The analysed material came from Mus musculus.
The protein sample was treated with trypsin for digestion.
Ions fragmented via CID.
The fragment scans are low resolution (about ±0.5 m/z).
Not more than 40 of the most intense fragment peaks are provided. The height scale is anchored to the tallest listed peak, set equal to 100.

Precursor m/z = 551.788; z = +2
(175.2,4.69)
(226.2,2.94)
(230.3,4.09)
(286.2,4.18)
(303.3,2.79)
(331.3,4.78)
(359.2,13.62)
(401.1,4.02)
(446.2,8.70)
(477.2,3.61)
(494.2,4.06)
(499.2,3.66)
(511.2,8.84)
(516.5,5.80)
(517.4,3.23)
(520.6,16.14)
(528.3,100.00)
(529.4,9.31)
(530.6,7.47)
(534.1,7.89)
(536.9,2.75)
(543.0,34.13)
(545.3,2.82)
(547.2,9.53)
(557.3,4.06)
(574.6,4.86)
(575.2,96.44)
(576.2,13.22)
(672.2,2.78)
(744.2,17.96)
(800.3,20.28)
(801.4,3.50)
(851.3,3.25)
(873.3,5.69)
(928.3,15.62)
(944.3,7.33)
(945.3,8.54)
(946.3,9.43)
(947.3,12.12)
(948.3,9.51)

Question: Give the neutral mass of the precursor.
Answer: 1101.561 Da, calculated as (m/z − 1.00728) × 2.

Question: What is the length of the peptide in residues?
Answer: Length: 7 residues.

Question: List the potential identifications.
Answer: [TMT6plex]-ESEPQQR (99%)

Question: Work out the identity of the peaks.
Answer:
- 175.2: y1+
- 286.2: y2-NH3+
- 303.3: y2+
- 331.3: a1+
- 359.2: b1+
- 446.2: b2+
- 511.2: y4-NH3+
- 528.3: y4+
- 529.4: y4+ M+1
- 543.0: precursor-H2O++
- 547.2: a3+
- 557.3: b3-H2O+
- 575.2: b3+
- 576.2: b3+ M+1
- 672.2: b4+
- 744.2: y6+
- 800.3: b5+
- 801.4: b5+ M+1
- 928.3: b6+